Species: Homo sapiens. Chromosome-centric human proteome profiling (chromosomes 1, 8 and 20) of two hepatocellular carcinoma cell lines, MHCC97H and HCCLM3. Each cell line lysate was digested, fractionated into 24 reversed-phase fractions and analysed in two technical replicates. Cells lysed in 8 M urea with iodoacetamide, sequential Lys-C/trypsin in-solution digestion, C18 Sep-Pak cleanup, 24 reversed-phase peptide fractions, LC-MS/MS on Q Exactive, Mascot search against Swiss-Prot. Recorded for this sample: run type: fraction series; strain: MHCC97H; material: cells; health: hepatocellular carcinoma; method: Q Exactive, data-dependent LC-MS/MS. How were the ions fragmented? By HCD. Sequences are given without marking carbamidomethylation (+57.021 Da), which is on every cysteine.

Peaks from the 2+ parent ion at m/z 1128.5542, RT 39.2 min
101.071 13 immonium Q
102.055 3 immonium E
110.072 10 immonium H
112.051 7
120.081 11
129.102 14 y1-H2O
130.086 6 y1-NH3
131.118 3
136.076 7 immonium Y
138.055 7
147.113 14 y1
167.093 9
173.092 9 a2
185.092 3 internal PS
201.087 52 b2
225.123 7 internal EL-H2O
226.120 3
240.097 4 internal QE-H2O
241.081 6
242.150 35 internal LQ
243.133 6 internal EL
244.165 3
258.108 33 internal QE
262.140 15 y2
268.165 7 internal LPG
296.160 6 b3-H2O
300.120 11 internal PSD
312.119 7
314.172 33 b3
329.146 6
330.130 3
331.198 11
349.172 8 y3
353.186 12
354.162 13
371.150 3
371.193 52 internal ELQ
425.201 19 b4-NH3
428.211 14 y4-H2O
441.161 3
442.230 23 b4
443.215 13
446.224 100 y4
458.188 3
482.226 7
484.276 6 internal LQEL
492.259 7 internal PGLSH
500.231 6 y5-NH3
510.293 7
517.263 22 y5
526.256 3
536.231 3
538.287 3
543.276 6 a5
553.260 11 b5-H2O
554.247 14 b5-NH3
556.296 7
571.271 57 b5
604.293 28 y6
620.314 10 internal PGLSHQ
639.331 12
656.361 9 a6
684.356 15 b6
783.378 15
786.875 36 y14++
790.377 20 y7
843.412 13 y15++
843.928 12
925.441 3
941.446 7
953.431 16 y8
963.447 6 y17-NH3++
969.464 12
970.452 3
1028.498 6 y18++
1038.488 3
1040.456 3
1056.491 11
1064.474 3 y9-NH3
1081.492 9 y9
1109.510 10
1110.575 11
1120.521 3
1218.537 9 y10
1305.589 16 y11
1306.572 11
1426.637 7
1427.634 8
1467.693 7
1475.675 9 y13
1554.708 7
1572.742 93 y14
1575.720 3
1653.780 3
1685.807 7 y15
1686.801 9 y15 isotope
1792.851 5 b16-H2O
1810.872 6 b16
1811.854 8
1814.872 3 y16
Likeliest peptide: AELQELPGLSHQYWSAPSDK
Conf.: 99%
Other contenders: n/a
Precursor error: +3.5 ppm
Protein: DNA repair nuclease/redox regulator APEX1 (APEX1, P27695)
Taxon: Homo sapiens
Residues the ladder does not order: A1-E2, G8-L9